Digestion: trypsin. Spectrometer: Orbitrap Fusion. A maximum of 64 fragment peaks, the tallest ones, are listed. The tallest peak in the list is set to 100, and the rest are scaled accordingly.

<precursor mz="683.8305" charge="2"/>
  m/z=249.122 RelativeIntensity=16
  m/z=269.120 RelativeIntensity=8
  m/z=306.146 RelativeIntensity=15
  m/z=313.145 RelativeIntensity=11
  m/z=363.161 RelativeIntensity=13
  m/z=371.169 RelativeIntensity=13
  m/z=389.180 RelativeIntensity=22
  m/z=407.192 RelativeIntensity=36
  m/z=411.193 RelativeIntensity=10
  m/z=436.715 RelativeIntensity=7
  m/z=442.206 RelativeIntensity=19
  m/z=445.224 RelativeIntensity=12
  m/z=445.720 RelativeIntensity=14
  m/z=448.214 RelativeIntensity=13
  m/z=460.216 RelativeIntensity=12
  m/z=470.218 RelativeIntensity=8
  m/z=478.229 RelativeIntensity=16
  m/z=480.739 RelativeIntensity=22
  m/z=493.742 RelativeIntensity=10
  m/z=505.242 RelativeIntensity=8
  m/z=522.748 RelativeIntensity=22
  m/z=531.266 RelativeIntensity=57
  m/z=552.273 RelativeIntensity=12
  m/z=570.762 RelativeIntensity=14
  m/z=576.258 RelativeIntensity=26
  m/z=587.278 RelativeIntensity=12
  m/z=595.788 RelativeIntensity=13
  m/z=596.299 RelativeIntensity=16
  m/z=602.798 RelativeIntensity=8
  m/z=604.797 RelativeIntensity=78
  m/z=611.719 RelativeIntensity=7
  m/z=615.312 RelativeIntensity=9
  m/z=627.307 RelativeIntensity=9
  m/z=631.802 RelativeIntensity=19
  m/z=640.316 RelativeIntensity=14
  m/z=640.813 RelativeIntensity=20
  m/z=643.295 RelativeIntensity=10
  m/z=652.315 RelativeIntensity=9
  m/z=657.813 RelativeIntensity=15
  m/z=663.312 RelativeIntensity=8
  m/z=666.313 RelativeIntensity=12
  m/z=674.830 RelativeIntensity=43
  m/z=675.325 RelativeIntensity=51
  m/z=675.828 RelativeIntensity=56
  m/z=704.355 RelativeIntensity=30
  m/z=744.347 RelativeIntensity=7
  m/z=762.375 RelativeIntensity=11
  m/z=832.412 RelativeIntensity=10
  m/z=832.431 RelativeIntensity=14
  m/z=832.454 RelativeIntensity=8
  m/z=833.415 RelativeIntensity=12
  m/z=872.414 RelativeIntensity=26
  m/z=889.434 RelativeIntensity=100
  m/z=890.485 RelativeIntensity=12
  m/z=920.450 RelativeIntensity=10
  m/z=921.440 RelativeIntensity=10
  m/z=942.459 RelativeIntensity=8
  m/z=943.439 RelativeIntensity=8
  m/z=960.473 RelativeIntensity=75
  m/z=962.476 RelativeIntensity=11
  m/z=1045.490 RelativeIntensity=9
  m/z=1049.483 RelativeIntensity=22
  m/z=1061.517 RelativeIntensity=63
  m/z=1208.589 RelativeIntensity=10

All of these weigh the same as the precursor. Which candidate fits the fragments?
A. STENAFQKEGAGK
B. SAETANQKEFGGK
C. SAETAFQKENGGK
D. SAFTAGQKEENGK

Candidate D: SAFTAGQKEENGK. Matched b and y ion counts: 1 for A, 3 for B, 3 for C and 18 for D.

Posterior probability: 0.99
Matched peaks:
y8: 889.434
y11(2+): 604.797
y9: 960.473
y10: 1061.517
y10(2+): 531.266
parent-17(2+)+i: 675.828
parent-17(2+): 675.325
parent-18(2+): 674.830
b4: 407.192
y6: 704.355
y8-17: 872.414
y5: 576.258
b4-18: 389.180
y9(2+): 480.739
y10-17(2+): 522.748
b10: 1049.483
y12(2+)+i: 640.813
y12-17(2+): 631.802
b5: 478.229
FT internal: 249.122
b3: 306.146
y12(2+): 640.316
y11-18(2+): 595.788
b5-18: 460.216
y8(2+): 445.224
b9: 920.450
y11: 1208.589
y7: 832.412
y9-18: 942.459
y9-17: 943.439
b7: 663.312
y8-17(2+): 436.715